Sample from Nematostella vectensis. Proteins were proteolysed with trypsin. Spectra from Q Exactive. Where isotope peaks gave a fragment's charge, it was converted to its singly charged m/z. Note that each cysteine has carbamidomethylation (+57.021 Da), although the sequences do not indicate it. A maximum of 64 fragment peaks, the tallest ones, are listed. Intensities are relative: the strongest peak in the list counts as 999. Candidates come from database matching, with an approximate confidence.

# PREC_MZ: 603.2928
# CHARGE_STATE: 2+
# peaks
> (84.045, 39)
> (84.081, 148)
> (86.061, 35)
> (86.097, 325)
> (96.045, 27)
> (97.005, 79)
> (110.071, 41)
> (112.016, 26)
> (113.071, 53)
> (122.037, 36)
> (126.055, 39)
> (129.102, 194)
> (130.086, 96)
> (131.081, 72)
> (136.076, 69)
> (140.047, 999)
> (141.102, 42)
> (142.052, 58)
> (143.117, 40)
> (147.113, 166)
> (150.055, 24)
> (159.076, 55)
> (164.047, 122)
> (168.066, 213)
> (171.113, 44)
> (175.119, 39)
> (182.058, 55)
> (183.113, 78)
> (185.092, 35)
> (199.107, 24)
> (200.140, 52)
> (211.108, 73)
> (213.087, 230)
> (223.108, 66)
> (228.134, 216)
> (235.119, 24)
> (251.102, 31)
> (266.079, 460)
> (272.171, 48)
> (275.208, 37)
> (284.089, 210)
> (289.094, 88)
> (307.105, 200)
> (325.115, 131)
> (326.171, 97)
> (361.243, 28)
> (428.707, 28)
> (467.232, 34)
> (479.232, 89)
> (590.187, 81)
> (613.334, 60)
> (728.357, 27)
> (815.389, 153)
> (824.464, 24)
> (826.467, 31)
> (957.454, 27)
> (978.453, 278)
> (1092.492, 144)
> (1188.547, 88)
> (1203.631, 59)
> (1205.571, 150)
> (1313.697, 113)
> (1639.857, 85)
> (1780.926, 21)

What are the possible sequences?
LNYSDHDTIK 0.99

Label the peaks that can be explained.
[(84.081, "K-NH3 immonium"), (86.097, "L/I immonium"), (110.071, "H immonium"), (129.102, "y1-H2O"), (130.086, "y1-NH3"), (136.076, "Y immonium"), (147.113, "y1"), (200.140, "a2"), (211.108, "b2-NH3"), (228.134, "b2"), (361.243, "y3"), (613.334, "y5"), (728.357, "y6"), (815.389, "y7"), (978.453, "y8"), (1092.492, "y9"), (1205.571, "precursor")]

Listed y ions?
y1, y3, y5, y6, y7, y8 and y9.

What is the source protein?
MHD domain-containing protein (NEMVEDRAFT_v1g102934, A7S370), residues 405 to 414.

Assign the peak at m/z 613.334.
The ion observed at m/z 613.334 is y5. It represents the last 5 residues (HDTIK), charge 1+.

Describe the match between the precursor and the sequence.
Referenced to the computed m/z of 603.2935, the error is -1.1 ppm.